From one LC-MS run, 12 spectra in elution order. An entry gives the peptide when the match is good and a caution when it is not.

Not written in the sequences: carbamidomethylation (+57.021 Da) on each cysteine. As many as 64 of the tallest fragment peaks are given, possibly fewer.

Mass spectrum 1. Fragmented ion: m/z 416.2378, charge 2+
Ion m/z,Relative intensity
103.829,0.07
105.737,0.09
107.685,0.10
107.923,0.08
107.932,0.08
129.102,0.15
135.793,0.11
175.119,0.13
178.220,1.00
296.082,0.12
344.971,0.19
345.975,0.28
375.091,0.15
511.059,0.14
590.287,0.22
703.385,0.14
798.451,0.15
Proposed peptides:
* KIAEAGSR [probable, 90%]
Calculated monoisotopic mass: 830.4610 Da
Share of listed intensity explained: 15%
Neutral mass: 830.461 Da
Assignments:
m/z 175.12: y1
m/z 590.29: y6
m/z 703.39: y7

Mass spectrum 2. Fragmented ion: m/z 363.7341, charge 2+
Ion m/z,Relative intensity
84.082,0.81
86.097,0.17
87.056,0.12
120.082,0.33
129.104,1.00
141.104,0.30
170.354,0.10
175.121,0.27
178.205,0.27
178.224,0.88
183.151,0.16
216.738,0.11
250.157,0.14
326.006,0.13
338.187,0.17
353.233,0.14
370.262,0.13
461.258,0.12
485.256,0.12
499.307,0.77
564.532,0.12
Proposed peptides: no confident match
Neutral mass: 725.454 Da

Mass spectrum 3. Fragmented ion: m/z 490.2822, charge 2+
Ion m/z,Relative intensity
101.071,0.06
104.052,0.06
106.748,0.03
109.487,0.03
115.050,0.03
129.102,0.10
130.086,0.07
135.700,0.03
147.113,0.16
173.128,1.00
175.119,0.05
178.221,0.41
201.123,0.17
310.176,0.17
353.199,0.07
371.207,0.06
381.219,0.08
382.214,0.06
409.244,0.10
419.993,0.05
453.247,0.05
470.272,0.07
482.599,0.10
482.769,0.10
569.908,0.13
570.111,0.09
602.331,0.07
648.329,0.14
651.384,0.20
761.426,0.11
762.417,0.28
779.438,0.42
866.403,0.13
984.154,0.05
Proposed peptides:
* SIQK[GG]VYK [probable, 95%]
Calculated monoisotopic mass: 978.5498 Da
Share of listed intensity explained: 59%
Neutral mass: 978.550 Da
Assignments:
m/z 101.07: Imm-Q
m/z 129.10: y1-H2O
m/z 130.09: y1-NH3
m/z 147.11: y1
m/z 173.13: a2
m/z 201.12: b2
m/z 310.18: y2
m/z 409.24: y3
m/z 470.27: internal-QK[GG]V
m/z 651.38: y4
m/z 762.42: y5-NH3
m/z 779.44: y5

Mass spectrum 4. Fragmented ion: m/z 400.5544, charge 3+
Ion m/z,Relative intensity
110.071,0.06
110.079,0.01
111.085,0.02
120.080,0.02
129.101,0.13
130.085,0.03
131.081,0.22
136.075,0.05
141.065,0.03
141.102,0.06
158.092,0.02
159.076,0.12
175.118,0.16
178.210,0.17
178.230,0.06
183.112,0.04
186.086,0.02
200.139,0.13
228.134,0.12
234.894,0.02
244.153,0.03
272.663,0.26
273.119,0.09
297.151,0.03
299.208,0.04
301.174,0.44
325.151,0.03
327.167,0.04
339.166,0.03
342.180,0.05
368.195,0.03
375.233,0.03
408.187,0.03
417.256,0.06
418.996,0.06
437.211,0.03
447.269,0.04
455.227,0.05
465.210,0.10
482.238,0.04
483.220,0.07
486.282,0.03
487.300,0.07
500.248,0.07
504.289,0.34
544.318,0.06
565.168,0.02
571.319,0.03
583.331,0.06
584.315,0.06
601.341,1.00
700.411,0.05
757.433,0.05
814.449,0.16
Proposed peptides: no peptide assigned
Neutral mass: 1198.641 Da

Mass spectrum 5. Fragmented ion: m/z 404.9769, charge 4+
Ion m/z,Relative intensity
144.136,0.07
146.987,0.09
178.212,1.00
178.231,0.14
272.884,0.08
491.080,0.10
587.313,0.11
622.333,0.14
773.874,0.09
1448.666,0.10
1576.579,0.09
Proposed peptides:
* FLLINRNEENRAK [uncertain, 50%]
* anything else [uncertain, 50%]
Neutral mass: 1615.878 Da
Assignments:
m/z 622.33: b10(2+)

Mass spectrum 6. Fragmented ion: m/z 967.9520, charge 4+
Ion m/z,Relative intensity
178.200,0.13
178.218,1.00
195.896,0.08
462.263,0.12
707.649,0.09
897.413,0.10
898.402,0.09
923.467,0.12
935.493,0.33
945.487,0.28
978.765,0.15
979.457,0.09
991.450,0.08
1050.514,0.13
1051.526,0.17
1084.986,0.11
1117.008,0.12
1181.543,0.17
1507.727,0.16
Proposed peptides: no confident match
Neutral mass: 3867.779 Da

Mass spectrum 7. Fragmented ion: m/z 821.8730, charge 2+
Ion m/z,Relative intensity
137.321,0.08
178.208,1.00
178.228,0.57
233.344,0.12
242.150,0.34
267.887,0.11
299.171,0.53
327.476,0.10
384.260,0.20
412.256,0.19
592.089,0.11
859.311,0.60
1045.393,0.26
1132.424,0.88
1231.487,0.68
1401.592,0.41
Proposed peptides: none found
Neutral mass: 1641.731 Da

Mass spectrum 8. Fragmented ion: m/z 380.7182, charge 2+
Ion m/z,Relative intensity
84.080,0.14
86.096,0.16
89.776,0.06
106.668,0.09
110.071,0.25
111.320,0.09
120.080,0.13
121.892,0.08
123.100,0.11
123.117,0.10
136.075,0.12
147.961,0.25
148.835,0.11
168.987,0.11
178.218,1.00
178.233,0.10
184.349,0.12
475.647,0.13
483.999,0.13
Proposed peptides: not identified
Neutral mass: 759.422 Da

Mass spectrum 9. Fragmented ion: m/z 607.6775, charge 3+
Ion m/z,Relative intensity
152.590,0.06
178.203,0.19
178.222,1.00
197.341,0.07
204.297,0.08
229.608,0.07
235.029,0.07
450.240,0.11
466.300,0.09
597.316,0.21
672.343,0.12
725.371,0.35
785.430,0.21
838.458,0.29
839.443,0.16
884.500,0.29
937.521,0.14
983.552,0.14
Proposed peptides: unidentified
Neutral mass: 1820.011 Da

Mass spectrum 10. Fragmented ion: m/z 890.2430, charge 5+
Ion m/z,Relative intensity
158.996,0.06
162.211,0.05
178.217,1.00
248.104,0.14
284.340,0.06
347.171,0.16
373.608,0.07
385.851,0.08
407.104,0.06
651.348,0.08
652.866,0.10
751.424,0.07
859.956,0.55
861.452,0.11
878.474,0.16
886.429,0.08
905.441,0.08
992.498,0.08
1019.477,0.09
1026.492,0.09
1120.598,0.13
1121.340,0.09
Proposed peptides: unidentified
Neutral mass: 4446.179 Da

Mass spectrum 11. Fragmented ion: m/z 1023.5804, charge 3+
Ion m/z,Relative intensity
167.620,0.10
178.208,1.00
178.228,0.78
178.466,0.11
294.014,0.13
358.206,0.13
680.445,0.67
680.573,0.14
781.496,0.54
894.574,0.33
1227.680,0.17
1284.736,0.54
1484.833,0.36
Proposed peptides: not identified
Neutral mass: 3067.719 Da

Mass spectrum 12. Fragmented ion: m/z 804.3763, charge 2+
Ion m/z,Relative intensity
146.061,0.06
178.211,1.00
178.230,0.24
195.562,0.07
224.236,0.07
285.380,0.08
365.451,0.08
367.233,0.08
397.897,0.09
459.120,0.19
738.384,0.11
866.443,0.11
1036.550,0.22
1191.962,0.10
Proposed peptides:
* YFDSNKDAYSK[GG]R [uncertain, 55%]
* anything else [uncertain, 45%]
Neutral mass: 1606.738 Da
Assignments:
m/z 738.38: y5

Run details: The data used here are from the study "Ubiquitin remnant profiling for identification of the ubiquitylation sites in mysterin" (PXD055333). Sample source (organism): Homo sapiens. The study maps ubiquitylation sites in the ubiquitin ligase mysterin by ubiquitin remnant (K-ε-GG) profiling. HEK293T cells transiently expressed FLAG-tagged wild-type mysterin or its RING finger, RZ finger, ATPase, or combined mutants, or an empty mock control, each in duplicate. Conditions of this sample: strain: HEK293T; material: cells; genotype: mysterin wild type overexpression; extract: K-ε-GG ubiquitin remnant peptide enrichment. The digest was prepared with trypsin. Instrument: Orbitrap Fusion Lumos, HCD.